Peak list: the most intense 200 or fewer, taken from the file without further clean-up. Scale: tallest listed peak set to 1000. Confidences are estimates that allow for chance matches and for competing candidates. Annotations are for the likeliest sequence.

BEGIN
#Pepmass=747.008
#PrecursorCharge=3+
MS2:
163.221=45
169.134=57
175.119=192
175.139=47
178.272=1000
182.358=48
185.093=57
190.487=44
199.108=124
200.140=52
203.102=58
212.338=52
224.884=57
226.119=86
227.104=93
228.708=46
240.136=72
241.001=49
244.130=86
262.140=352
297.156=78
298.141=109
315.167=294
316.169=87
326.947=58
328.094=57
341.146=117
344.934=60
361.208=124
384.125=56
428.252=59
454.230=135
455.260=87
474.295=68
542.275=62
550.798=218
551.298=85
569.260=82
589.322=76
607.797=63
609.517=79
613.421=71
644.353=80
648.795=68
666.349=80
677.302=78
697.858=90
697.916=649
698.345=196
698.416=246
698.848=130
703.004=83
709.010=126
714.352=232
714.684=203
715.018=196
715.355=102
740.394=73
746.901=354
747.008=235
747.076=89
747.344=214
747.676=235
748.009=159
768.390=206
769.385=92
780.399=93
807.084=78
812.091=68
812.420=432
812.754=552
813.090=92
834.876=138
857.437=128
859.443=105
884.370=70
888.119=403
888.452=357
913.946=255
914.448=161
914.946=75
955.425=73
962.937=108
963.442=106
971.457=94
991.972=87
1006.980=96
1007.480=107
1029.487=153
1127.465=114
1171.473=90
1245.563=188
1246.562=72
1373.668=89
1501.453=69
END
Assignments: y2 +DK at 262.140; y3 +V at 361.208; y4 +I at 474.295; y5 +D at 589.322; y8 +GT(ph)Q at 955.425; y10 +GD at 1127.465; y17 2+ at 962.937; b2 +KA at 200.140; b3 +D at 315.167; b7 at 768.390; y2-H2O at 244.130; y8-H3PO4 at 857.437; y10-H3PO4 at 1029.487; y12-H3PO4 at 1245.563; y13-H3PO4 at 1373.668; y17-H3PO4 2+ at 913.946; y18-H3PO4 2+ at 971.457; y19-H3PO4 2+ at 1006.980; b3-H2O at 297.156; b3-NH3 at 298.141; a7 at 740.394; prec-H3PO4 3+ at 714.352; prec 3+ at 747.008; internal-PEN at 341.146; internal-PENI at 454.230; b3 13C at 316.169; prec-H3PO4 3+ 13C at 714.684; prec-H3PO4 3+ 13C2 at 715.018; prec-H3PO4 3+ 13C3 at 715.355; prec 3+ 13C at 747.344; prec 3+ 13C2 at 747.676; prec 3+ 13C3 at 748.009; b7 13C at 769.385; y17-H3PO4 2+ 13C at 914.448; y17-H3PO4 2+ 13C2 at 914.946; y17 2+ 13C at 963.442; y19-H3PO4 2+ 13C at 1007.480; y12-H3PO4 13C at 1246.562
ID: KADPENIKSEGDGT(ph)QDIVDK
How sure: 0.98
Theoretical neutral mass: 2238.0053 Da
Cleavages seen: 9 of 19
Observed mass: 2238.002 Da

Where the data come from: Organisms in this study: Saccharomyces cerevisiae and Homo sapiens. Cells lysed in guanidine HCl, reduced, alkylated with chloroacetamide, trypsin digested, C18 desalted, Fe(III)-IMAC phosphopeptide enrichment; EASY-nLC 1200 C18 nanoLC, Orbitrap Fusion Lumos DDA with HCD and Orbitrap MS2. The sample: extract: phosphopeptides (Fe(III)-IMAC enrichment). The experiment used Orbitrap Fusion Lumos as its mass spectrometer.